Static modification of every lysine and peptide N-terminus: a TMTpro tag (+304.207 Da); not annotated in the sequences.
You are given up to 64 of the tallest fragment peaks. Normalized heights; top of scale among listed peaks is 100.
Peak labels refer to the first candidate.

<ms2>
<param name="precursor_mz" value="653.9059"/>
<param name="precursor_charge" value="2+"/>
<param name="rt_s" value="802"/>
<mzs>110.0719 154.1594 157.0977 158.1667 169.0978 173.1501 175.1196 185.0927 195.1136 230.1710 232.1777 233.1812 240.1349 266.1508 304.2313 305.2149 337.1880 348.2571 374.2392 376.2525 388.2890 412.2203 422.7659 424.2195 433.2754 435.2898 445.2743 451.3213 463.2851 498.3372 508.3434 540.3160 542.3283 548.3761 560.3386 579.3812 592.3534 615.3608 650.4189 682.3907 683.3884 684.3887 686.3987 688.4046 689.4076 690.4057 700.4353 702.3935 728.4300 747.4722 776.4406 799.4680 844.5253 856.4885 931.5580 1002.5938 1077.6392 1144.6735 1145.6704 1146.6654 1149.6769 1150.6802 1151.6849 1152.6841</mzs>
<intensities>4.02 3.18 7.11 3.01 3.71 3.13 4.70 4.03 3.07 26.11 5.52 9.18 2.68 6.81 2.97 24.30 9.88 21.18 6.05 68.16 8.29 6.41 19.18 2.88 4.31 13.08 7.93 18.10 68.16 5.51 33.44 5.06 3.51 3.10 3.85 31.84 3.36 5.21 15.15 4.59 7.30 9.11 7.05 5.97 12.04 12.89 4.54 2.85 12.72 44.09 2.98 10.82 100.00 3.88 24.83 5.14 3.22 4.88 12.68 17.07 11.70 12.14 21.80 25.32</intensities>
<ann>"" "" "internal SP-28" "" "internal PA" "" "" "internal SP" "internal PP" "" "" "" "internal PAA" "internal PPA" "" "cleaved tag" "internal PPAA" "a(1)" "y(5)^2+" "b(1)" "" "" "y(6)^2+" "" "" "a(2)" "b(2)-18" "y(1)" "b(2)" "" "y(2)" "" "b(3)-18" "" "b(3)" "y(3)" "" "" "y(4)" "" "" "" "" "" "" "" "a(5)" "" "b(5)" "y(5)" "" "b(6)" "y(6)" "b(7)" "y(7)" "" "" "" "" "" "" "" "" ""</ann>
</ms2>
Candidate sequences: {"ASPPAAGK": 0.99}
PTMs: only the fixed ones; Molecular formula: C46[13C]14H101N11[15N]4O16; Mass error: +5.4 ppm; Explained intensity: 67%; Bond coverage: 7 of 7; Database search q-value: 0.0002; From protein: La-related protein 4B (Larp4b, Q6A0A2); Protein positions: 720-727; Organism: Mus musculus; Measured neutral mass: 1305.797 Da

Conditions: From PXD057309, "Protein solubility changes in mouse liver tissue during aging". Species: Mus musculus. Conditions of this sample: run type: fraction series; material: liver; fraction: 40. The enzyme used for digestion was trypsin. The instrument was Orbitrap Exploris 480, and the fragmentation method was HCD.